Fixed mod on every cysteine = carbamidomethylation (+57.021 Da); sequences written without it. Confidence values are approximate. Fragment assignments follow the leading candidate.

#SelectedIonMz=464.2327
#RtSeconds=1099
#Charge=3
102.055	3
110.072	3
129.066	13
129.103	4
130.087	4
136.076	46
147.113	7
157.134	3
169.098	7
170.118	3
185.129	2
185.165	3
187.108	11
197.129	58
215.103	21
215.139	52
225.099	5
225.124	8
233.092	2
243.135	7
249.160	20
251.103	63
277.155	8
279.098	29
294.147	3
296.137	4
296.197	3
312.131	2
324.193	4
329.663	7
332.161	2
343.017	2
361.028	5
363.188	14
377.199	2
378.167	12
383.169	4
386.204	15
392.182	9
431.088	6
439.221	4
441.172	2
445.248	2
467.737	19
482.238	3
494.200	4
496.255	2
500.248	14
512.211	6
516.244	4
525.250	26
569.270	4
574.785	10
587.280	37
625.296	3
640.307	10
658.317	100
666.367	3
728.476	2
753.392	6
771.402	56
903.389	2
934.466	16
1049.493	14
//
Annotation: 658.317: y6+, 251.103: internal DY-CO, 771.402: y7+, 215.139: a2+, 136.076: imm. Y, 587.280: y5+, 279.098: internal DY, 525.250: y9++, 215.103: internal VD, 249.160: internal YL-CO, 467.737: y8++, 934.466: y8+, 386.204: y7++, 363.188: y3+, 500.248: y4+, 1049.493: y9+, 378.167: internal VDY, 187.108: internal VD-CO, 640.307: y6-H2O+, 574.785: y10++, 392.182: internal DYL, 277.155: internal YL, 225.124: b2-H2O+, 147.113: y1+, 329.663: y6++, 243.135: b2+, 753.392: y7-H2O+, 225.099: internal SH, 439.221: b4-H2O+, 383.169: internal ASHS, 516.244: y9-H2O++, 129.103: y1-H2O+, 324.193: b3-H2O+, 130.087: y1-NH3+, 569.270: y5-H2O+, 296.137: internal ASH, 482.238: y4-H2O+, 110.072: imm. H, 102.055: a1+, 294.147: y5++, 157.134: internal LA-CO, 377.199: y7-H2O++, 441.172: internal SHSE, 185.129: internal LA, 312.131: internal SHS
Call: EIVDYLASHSEK
P(correct): 0.99
Mods: none | Error: -1.0 ppm | Explained intensity: 84% | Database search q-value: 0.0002 | Protein match: Hemerythrin-like domain-containing protein (VC_2358, Q9KPK9) | Location: 70-81

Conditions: The sample is from Vibrio cholerae O1 biovar El Tor str. N16961. Conditions of this sample: strain: N16961; material: membrane fraction; fraction: gel band 10. The protein sample was treated with trypsin for digestion. Instrument: Orbitrap Fusion Lumos.